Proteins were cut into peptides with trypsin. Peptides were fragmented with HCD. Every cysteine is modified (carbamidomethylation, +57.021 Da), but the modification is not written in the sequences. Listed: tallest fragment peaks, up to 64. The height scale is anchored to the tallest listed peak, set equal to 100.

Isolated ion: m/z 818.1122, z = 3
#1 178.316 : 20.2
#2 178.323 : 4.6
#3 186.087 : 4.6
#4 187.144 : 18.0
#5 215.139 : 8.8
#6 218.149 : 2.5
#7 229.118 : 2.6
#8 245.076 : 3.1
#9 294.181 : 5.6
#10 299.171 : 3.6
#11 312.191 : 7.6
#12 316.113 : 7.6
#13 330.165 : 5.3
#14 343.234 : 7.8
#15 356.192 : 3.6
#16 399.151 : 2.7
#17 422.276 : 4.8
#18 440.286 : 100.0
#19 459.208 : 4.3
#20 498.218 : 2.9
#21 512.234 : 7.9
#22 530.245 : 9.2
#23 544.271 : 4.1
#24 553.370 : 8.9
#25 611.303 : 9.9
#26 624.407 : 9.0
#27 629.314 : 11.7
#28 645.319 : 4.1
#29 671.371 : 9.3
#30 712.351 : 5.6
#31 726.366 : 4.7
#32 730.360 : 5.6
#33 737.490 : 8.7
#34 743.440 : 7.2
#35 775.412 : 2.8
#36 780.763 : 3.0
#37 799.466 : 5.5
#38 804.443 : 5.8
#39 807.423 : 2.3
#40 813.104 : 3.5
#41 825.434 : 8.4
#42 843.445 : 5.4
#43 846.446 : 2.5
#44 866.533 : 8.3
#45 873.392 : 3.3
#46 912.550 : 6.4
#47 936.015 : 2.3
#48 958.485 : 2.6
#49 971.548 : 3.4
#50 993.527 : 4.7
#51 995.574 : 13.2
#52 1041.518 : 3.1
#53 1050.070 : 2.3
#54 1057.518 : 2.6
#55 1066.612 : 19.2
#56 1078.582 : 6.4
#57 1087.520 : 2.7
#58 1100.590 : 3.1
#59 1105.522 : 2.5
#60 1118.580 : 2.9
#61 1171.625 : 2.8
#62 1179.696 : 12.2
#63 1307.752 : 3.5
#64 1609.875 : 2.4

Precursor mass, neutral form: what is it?
2451.315 Da = 3 × (m/z − 1.00728).

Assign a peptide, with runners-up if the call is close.
TLDEAVTISNTQLAEELALPPVK - 0.99

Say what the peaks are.
- a2, 187.144
- b2, 215.139
- int. LD, 229.118
- int. DE, 245.076
- int. PPV, 294.181
- int. DEA, 316.113
- b3, 330.165
- y3, 343.234
- y4-H2O, 422.276
- y4, 440.286
- b4, 459.208
- b5-H2O, 512.234
- b5, 530.245
- y5, 553.370
- b6-H2O, 611.303
- y6, 624.407
- b6, 629.314
- b7-H2O, 712.351
- b7, 730.360
- y7, 737.490
- b8-H2O, 825.434
- b8, 843.445
- y8, 866.533
- y9, 995.574
- y10, 1066.612
- y11, 1179.696
- y12, 1307.752
- y15, 1609.875

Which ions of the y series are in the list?
y3, y4, y5, y6, y7, y8, y9, y10, y11, y12 and y15.

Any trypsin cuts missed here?
No, none.